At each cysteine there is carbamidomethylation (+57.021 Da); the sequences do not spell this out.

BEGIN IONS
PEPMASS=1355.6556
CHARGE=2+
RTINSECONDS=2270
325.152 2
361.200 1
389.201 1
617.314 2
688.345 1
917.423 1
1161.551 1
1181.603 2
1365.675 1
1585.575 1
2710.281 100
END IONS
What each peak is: b4 at 389.201, y5 at 617.314, y6 at 688.345, y22++ at 1161.551, parent at 2710.281
Leading candidate: VSTTPANDQFSTPATGYGLNAAWQGR
Probability correct: 60%
Precursor neutral mass: 2709.297 Da

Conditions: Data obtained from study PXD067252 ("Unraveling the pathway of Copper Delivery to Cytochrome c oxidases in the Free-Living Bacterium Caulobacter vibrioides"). The material is from Caulobacter vibrioides NA1000. Sample details: strain: NA1000; material: whole cells. Protease used: trypsin. Acquisition was done on timsTOF Pro.